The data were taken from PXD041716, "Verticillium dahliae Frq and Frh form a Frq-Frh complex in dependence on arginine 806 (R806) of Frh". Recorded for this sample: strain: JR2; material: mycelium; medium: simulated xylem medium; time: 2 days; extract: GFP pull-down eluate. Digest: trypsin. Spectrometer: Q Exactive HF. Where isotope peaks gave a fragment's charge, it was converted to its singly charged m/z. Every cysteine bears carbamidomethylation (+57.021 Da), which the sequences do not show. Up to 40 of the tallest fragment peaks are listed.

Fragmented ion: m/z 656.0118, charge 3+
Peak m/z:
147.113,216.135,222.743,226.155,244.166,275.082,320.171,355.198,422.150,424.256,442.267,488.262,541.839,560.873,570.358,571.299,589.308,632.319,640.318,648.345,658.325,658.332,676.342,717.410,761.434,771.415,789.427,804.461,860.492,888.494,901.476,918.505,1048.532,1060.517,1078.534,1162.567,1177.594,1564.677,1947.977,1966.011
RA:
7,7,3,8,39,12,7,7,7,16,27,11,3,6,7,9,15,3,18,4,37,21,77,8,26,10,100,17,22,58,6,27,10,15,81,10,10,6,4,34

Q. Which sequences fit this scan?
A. RYPATSLVCNFSKPTPK (99%)

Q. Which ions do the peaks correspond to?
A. y1 (147.113), internal-SK (216.135), y2-H2O (226.155), y2 (244.166), internal-CN (275.082), b2 (320.171), internal-CNF (422.150), y4-H2O (424.256), y4 (442.267), b4 (488.262), y5 (570.358), b5-H2O (571.299), b5 (589.308), a6 (648.345), b6-H2O (658.332), b6 (676.342), a7 (761.434), b7-H2O (771.415), b7 (789.427), y7 (804.461), b8 (888.494), y8-NH3 (901.476), y8 (918.505), b9 (1048.532), y9-H2O (1060.517), y9 (1078.534), b10 (1162.567), y10 (1177.594), precursor (1966.011)

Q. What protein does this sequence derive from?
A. Peptidase M3A/M3B catalytic domain-containing protein (VDGE_07942, A0A444S5W7), residues 452 to 468 (other genes whose proteins hold it: 1).